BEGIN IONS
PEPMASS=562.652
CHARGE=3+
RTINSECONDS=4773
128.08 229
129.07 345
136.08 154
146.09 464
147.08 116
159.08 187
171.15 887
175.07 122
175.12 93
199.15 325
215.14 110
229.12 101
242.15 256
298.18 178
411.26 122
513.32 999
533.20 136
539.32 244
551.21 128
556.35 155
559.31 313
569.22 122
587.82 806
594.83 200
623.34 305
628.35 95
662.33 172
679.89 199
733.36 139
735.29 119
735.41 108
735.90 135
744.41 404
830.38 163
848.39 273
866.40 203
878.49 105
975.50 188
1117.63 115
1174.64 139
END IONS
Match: VVEIAPAAH[+57.0215]LDPQLR
Certainty: unlikely, 25%
Other possibilities: VVE[+57.0215]IAPAAHLDPQLR (unlikely, 5%)
Positional isomers that this scan does not fully resolve.
Neutral mass: 1684.934 Da
Ion assignments (best match):
m/z 513.32: y4
m/z 171.15: a2
m/z 587.82: y10++
m/z 744.41: y13++
m/z 199.15: b2
m/z 623.34: y11++
m/z 242.15: internal QL
m/z 679.89: y12++
m/z 662.33: internal PAAH[+57.0215]LD
m/z 1174.64: y10
m/z 735.90: y13-NH3++
m/z 735.41: y13-H2O++
m/z 229.12: internal VE
m/z 628.35: y5
m/z 175.12: y1

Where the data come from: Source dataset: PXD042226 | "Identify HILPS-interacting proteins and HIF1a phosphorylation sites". Material from Homo sapiens was analysed. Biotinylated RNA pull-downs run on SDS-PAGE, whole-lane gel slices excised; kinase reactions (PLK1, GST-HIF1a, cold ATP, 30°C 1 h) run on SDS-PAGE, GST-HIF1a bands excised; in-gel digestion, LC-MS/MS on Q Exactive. Sample details: material: RNA pull-down eluate; treatment: bait: biotinylated antisense HILPS RNA (control). The peptides come from proteins digested with trypsin. Fragment spectra were generated by HCD and measured on Q Exactive.